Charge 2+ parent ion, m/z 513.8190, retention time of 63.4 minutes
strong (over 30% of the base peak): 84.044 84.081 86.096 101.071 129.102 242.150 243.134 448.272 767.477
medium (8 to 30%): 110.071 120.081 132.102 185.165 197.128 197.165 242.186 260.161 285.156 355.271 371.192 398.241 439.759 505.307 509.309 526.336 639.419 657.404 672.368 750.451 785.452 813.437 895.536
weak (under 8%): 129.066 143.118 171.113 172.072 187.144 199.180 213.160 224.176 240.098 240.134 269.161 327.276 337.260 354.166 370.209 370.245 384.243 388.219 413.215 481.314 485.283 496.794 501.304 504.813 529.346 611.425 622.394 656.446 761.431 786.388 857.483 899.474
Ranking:
  KILGNLQQL (99%)
PTMs: none
Molecular formula: C46H83N13O13
Calculated monoisotopic mass: 1025.6233 Da
Precursor error: +0.1 ppm
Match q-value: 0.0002
Protein: Patatin-like phospholipase domain-containing protein 6 (PNPLA6, Q8IY17)
Location: 749-757
Organism: Homo sapiens
Peak assignments: 86.096: Imm-L/I, 767.477: b7, 242.150: y2-H2O, 84.044: Imm-Q-NH3, 84.081: Imm-K-NH3, 101.071: Imm-Q, 243.134: y2-NH3, 448.272: b8^2, 260.161: y2, 505.307: p-NH3^2, 132.102: y1, 509.309: b5-NH3, 639.419: b6, 355.271: b3, 526.336: b5, 895.536: b8, 285.156: int(LGN), 242.186: b2, 439.759: b8-NH3^2, 785.452: y7, 750.451: b7-NH3, 672.368: y6, 398.241: int(ILGN), 371.192: y3-NH3, 370.209: y3-H2O, 171.113: int(LG), 143.118: int(LG-CO), 611.425: a6, 384.243: b7^2, 504.813: p-H2O^2, 172.072: int(GN), 337.260: b3-H2O, 388.219: y3, 622.394: b6-NH3, 224.176: b2-H2O, 327.276: a3, 501.304: y4, 413.215: int(GNLQ)

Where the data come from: Material from Homo sapiens was analysed. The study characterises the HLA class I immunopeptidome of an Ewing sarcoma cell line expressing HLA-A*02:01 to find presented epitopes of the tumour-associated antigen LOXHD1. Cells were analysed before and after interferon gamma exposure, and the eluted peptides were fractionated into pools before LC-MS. Conditions of this sample: run type: fraction series; strain: SK-N-MC expressing HLA-A*02:01; material: cells; health: Ewing sarcoma; treatment: interferon gamma; dose: 100 IU/mL; time: 24 h; extract: HLA class I peptides (bb7.2 immunoprecipitation); fraction: 2. No digest: the peptides were measured without adding a protease. Instrument: Orbitrap Fusion; fragmentation: HCD.